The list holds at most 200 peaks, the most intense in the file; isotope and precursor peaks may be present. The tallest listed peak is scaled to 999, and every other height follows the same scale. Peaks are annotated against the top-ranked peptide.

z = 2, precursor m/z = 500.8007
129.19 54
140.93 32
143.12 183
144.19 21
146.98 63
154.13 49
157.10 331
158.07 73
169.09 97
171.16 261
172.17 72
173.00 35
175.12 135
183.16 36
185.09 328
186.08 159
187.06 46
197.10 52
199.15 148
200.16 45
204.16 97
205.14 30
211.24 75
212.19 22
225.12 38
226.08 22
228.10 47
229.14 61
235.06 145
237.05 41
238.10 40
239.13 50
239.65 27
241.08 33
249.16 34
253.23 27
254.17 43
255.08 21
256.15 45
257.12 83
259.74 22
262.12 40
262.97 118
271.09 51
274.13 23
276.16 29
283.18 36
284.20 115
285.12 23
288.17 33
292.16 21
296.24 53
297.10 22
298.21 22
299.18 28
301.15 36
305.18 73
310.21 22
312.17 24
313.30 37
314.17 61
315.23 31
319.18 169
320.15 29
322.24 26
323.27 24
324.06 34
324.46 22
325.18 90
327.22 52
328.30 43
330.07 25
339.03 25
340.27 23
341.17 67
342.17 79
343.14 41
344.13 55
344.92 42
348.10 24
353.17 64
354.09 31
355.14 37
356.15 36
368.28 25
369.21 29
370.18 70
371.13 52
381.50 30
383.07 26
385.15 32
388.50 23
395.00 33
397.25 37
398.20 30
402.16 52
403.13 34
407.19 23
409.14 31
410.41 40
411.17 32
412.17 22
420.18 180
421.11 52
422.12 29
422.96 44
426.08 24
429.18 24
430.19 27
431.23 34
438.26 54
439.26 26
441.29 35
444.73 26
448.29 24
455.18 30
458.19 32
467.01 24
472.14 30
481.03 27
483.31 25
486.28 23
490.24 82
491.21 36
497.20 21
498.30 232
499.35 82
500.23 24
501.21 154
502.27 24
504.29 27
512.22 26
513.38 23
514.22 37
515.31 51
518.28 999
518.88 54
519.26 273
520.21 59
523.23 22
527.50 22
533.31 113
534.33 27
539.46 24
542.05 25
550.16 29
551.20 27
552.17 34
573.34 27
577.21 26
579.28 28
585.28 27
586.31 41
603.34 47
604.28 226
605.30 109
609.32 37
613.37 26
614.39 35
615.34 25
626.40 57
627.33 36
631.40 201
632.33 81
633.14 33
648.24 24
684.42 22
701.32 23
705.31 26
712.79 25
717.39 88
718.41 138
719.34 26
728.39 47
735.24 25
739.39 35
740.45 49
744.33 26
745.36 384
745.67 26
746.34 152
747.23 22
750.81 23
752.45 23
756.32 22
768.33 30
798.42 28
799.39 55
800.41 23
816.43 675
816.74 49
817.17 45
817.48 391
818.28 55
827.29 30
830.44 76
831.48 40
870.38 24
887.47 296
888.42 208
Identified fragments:
175.12 y1 +R
322.24 y2 +F
518.28 y4 +PV
631.40 y5 +L
745.36 y6 +N
816.43 y7 +A
887.47 y8 +A
185.09 b2 +LA
256.15 b3 +A
370.18 b4 +N
483.31 b5 +L
157.10 a2
228.10 a3
632.33 y5 M+1
888.42 y8 M+1
Candidates:
1) LAANLPVFR (99%)
Mods: none | Formula: C47H77N13O11 | Precursor mass error: +0.3 ppm | Backbone bonds with an ion: 7 of 8 | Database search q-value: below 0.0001 | Source protein: Glutaredoxin (Tery_0356, Q119J9) | Residues: 229-237 | Order taken from the database: P6-V7

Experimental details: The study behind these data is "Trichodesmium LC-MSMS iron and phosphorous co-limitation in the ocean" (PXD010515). This one is from Trichodesmium erythraeum IMS101. Experimental condition: strain: IMS101. The digesting enzyme was trypsin. Acquisition was done on Orbitrap Fusion. Fragments were measured at unit resolution, so match them within 0.5 m/z.